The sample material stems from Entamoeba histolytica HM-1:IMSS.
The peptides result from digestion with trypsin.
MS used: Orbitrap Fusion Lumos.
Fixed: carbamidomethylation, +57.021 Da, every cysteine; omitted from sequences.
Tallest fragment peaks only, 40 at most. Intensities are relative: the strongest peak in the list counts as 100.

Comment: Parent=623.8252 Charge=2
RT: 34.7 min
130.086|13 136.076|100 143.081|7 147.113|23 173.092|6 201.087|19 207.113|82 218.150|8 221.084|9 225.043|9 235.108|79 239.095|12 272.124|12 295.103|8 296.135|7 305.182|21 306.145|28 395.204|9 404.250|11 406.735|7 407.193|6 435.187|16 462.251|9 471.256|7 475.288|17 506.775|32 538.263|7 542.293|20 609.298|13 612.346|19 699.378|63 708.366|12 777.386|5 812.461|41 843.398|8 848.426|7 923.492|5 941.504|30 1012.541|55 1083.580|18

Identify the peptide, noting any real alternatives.
YAAEISHAVSAK
Confidence: 99%

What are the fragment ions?
m/z 147.113: y1
m/z 218.150: y2
m/z 305.182: y3
m/z 404.250: y4
m/z 475.288: y5
m/z 612.346: y6
m/z 699.378: y7
m/z 812.461: y8
m/z 406.735: y8(2+)
m/z 941.504: y9
m/z 471.256: y9(2+)
m/z 1012.541: y10
m/z 506.775: y10(2+)
m/z 1083.580: y11
m/z 542.293: y11(2+)
m/z 235.108: b2
m/z 306.145: b3
m/z 435.187: b4
m/z 843.398: b8
m/z 130.086: y1-NH3
m/z 923.492: y9-H2O
m/z 462.251: y9-H2O(2+)
m/z 207.113: a2
m/z 407.193: a4
m/z 143.081: int(AA)
m/z 173.092: int(AE-CO)
m/z 201.087: int(AE)
m/z 272.124: int(AAE)
m/z 296.135: int(SHA)
m/z 395.204: int(SHAV)
m/z 136.076: imm Y

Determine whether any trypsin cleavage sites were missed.
None present.

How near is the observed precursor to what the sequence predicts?
+0.4 ppm, based on a calculated m/z of 623.8250.